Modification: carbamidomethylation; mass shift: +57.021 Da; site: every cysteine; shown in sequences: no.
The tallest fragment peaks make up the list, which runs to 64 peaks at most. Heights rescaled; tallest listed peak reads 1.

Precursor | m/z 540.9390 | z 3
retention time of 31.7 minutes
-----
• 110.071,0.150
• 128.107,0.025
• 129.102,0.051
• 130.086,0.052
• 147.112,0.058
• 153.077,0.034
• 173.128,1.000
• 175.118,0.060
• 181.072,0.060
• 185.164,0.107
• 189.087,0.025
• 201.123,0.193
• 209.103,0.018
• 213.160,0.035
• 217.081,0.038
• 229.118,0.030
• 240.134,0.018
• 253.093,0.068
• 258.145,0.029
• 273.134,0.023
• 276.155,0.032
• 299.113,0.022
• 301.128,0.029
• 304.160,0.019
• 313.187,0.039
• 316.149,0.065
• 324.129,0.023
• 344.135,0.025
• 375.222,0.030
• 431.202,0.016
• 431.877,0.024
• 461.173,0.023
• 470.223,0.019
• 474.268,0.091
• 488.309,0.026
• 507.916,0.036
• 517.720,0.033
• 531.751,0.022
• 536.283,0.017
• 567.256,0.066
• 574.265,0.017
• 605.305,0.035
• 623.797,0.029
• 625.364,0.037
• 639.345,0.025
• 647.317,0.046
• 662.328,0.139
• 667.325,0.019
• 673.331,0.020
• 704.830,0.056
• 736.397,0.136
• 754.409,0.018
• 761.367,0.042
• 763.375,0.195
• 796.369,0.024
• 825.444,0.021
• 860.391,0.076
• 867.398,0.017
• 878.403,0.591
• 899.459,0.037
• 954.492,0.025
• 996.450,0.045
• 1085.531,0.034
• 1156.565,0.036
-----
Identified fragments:
y1 +K: 147.112
y2 +E: 276.155
y3 +V: 375.222
y4 +L: 488.309
y5 +H: 625.364
y5++: 313.187
y6 +E: 754.409
y7 +A: 825.444
y8 +E: 954.492
y9 +M: 1085.531
y10 +A: 1156.565
y11++ +H: 647.317
y11+++: 431.877
y12++ +D: 704.830
y12+++: 470.223
y13++ +L: 761.367
y13+++: 507.916
b2 +VL: 213.160
b5 +DHA: 536.283
b6 +M: 667.325
b7 +E: 796.369
b8 +A: 867.398
b9 +E: 996.450
b10++ +H: 567.256
b11++ +L: 623.797
b12++ +V: 673.331
y1-H2O: 129.102
y1-NH3: 130.086
y2-H2O: 258.145
y6-H2O: 736.397
a2: 185.164
DHA internal: 324.129
MEAE internal: 461.173
imm H: 110.071
Assignment: VLDHAMEAEHLVEK
Match confidence: confident, 99%
Alternative assignments: none
Share of listed intensity explained: 32%
Bond coverage: 13 of 13
From protein: Spectrin beta chain (Sptbn2, Q68FG2)
Location: 296-309
Protein's organism: Mus musculus
Order taken from the database: none

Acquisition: The study's record names Homo sapiens and Mus musculus. Conditions of this sample: strain: C57BL/6; material: cerebellum; genotype: wild type; extract: whole tissue lysate (8 M urea); method: Orbitrap Exploris 480. The digesting enzyme was trypsin. Fragmentation mode: HCD.